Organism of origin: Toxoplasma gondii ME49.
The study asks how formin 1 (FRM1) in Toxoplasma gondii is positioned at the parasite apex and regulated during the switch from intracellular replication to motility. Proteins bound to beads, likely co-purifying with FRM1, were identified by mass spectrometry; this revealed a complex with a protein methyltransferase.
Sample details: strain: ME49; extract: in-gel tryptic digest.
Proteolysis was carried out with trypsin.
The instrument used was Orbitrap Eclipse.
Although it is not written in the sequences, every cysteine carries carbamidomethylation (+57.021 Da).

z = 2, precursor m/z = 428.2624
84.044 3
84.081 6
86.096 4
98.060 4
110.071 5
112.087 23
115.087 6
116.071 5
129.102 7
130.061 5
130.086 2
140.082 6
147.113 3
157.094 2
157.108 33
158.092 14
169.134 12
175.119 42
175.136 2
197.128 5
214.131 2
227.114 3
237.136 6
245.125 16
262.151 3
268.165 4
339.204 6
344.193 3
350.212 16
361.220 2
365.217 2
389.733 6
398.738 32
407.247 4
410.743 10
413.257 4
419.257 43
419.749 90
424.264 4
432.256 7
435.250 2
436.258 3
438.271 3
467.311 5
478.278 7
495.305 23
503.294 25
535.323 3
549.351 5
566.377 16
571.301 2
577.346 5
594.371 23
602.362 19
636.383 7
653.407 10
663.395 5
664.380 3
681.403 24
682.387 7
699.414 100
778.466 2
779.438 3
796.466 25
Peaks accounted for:
ion	m/z
y1	175.12
y2	262.15
y3	361.22
y4	432.26
y5	503.29
y6	602.36
y7	699.41
y7^2+	350.21
b4	424.26
b5	495.31
b6	594.37
b7	681.40
y1-H2O	157.11
y1-NH3	158.09
y2-NH3	245.13
y3-NH3	344.19
y7-NH3	682.39
b2-NH3	237.14
b5-NH3	478.28
b6-NH3	577.35
b7-H2O	663.40
b7-NH3	664.38
a5	467.31
a6	566.38
a7	653.41
prec-H2O^2+	419.26
prec-NH3^2+	419.75
int. PV-CO	169.13
int. PV	197.13
int. PVA	268.17
int. PVAA	339.20
int. PVAAV	438.27
immonium R-NH3	112.09
Likeliest peptide: RPVAAVSR
Certainty: 99%
Runners-up: none found
Explained intensity: 77%; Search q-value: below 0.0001; Source protein: Leucine rich repeat-containing protein (TGME49_294930, A0A125YW80); Observed mass: 854.510 Da; Order not fixed by the main ion series: none